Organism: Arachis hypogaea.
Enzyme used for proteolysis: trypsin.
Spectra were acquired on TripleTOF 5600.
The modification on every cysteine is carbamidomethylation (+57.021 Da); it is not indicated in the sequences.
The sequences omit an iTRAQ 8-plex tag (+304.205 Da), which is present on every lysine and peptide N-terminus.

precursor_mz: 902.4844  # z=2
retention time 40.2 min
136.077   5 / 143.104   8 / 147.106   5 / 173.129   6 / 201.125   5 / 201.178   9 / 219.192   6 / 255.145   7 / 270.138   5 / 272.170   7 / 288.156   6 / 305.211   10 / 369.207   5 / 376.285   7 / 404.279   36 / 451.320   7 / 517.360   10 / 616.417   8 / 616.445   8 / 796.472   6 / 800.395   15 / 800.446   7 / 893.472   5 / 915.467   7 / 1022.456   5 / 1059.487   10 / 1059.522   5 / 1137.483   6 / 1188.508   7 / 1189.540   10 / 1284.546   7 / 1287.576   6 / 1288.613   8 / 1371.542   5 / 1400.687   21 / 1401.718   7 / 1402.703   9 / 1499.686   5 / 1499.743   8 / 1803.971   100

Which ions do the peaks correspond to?
mz,ion
404.279,b1
1400.687,y12
800.395,y6
305.211,whole tag
517.360,b2
1059.487,y9
616.445,b3
255.145,y2-NH3
272.170,y2
1188.508,y10
376.285,a1
1287.576,y11
893.472,prec-H2O++
136.077,imm Y

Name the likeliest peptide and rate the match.
VLVEGSDFYAFPR (very high)

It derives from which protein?
Peptidase S9 prolyl oligopeptidase catalytic domain-containing protein (Ahy_B01g052352, A0A445AP73), residues 179 to 191; the same sequence is also encoded elsewhere (other genes: 1).

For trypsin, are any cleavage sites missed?
It has none.

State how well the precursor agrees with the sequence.
Against the calculated m/z of 902.4828, the error is +1.8 ppm.